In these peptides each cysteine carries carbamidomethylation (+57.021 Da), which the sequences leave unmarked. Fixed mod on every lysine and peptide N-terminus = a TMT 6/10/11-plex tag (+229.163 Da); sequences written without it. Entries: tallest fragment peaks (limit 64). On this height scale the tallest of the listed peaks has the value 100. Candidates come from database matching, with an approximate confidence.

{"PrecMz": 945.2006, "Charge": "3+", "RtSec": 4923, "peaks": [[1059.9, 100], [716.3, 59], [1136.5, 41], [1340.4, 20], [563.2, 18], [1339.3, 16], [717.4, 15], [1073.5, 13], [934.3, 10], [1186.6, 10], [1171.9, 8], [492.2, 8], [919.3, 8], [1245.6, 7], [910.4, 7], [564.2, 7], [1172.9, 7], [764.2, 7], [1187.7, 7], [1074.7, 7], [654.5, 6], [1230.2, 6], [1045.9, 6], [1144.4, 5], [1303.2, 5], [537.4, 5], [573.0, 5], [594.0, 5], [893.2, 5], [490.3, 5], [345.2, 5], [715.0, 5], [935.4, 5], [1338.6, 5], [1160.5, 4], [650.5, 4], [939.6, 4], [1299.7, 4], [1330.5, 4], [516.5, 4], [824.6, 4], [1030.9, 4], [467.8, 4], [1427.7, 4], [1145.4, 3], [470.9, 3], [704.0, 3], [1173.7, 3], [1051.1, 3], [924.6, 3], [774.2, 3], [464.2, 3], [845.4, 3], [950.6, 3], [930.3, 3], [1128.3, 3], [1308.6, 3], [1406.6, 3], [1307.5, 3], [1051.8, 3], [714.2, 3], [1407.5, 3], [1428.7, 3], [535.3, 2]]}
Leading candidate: DFAPNCPLYVQILKPENK - 99%
PTMs: only the fixed ones
Monoisotopic mass: 2832.5817 Da
Explained intensity: 64%
Backbone bonds with an ion: 13 of 17
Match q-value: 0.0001
Neutral mass: 2832.580 Da
Ion assignments: 345.2 is b1+, 464.2 is a2+, 490.3 is y2+, 492.2 is b2+, 535.3 is a3+, 563.2 is b3+, 564.2 is b3+ M+1, 716.3 is y4+, 717.4 is y4+ M+1, 774.2 is b5+, 845.4 is y10++, 934.3 is b6+, 935.4 is b6+ M+1, 950.6 is y12++, 1059.9 is b14++, 1073.5 is y5+, 1136.5 is y15++, 1144.4 is b8+, 1145.4 is b8+ M+1, 1171.9 is y16++, 1186.6 is y6+, 1187.7 is y6+ M+1, 1299.7 is y7+, 1307.5 is b9+, 1406.6 is b10+, 1407.5 is b10+ M+1, 1427.7 is y8+, 1428.7 is y8+ M+1

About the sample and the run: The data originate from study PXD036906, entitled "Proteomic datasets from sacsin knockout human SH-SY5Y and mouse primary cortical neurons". The sample under study is from Mus musculus. The protein sample was treated with trypsin for digestion. How were the ions fragmented? By CID. Expect fragment mass errors of up to 0.5 m/z.